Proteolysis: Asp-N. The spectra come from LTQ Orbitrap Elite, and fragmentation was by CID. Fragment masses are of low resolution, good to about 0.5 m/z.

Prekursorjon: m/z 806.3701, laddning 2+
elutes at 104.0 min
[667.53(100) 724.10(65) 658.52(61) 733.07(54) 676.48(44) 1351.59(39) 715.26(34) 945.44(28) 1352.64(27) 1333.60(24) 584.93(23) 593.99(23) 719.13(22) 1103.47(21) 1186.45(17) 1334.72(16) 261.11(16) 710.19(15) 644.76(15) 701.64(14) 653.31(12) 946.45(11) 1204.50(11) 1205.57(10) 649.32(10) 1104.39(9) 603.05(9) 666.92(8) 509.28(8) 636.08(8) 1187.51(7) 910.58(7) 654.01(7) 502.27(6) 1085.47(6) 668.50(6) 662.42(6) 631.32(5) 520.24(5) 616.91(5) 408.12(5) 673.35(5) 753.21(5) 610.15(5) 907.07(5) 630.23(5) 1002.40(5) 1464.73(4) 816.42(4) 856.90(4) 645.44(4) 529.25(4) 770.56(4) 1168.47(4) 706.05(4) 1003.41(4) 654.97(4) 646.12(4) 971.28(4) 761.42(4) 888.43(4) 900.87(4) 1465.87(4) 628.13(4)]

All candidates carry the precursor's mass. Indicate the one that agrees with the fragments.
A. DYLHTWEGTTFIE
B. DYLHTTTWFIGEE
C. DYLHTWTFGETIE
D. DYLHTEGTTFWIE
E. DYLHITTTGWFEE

A - DYLHTWEGTTFIE.

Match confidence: 99%
Peaks accounted for:
y2 or b2-H2O 261.11
y3 408.12
y4 509.28
b4 529.25
b10 2+ 603.05
b5 630.23
y6-H2O 649.32
y11-H2O 2+ 658.52
b11 2+ 676.48
b12 2+ 733.07
b6 816.42
b7 945.44
b7 M+1 946.45
b8 1002.40
b9-H2O 1085.47
b9 1103.47
b9 M+1 1104.39
b10-H2O 1186.45
b10 1204.50
b10 M+1 1205.57
y11 1333.60
y11 M+1 1334.72
b11 1351.59
b11 M+1 1352.64
b12 1464.73
b12 M+1 1465.87